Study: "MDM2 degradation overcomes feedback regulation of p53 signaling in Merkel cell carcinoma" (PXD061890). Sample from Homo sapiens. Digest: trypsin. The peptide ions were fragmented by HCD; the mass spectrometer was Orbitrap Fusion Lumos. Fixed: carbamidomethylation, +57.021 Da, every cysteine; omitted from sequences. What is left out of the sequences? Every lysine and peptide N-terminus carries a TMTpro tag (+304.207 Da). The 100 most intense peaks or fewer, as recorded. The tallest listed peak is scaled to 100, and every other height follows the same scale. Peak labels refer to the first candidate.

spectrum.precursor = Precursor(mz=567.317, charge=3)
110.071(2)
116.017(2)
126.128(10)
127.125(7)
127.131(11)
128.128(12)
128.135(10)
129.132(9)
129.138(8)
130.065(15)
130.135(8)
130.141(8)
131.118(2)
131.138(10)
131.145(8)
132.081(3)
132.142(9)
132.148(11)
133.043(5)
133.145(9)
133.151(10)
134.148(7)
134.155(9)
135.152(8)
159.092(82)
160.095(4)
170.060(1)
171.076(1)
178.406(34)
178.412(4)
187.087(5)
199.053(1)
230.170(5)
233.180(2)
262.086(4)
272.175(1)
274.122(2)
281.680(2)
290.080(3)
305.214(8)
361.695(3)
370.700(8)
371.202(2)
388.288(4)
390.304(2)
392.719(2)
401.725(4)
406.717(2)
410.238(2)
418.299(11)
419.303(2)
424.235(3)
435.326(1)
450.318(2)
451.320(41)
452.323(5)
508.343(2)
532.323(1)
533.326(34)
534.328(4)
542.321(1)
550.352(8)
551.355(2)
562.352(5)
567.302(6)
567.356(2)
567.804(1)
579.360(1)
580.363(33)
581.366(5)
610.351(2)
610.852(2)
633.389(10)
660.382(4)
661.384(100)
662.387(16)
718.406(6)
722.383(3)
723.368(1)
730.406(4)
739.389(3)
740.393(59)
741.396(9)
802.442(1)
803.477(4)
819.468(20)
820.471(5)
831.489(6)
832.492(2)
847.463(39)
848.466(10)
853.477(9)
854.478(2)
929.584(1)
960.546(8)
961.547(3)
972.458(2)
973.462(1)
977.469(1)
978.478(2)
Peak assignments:
451.320	y1
580.363	y2
740.393	y3
370.700	y3(2+)
853.477	y4
418.299	b1
533.326	b2
661.384	b3
847.463	b4
960.546	b5
562.352	y2-18
281.680	y2-18(2+)
722.383	y3-18
723.368	y3-17
361.695	y3-18(2+)
390.304	a1
633.389	a3
819.468	a4
262.086	CE-28 internal
274.122	LC internal
290.080	CE internal
133.043	C(cam) immonium
159.092	W immonium
305.214	intact tag
126.128	reporter ion
127.125	reporter ion
127.131	reporter ion
128.128	reporter ion
128.135	reporter ion
129.132	reporter ion
129.138	reporter ion
130.135	reporter ion
130.141	reporter ion
131.138	reporter ion
131.145	reporter ion
132.142	reporter ion
132.148	reporter ion
133.145	reporter ion
133.151	reporter ion
134.148	reporter ion
134.155	reporter ion
135.152	reporter ion
160.095	W immonium+i
371.202	y3(2+)+i
419.303	b1+i
452.323	y1+i
534.328	b2+i
581.366	y2+i
662.387	b3+i
741.396	y3+i
820.471	a4+i
848.466	b4+i
854.478	y4+i
961.547	b5+i
What it could be:
* LDQWLCEK (high)
Modifications: only the fixed ones
Calculated monoisotopic mass: 1698.9260 Da
Cleavages seen: 7 of 7
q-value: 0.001
Protein match: Alpha-lactalbumin (LALBA, P00711)
Location: 134-141
Species: Bos taurus
Residues the ladder does not order: none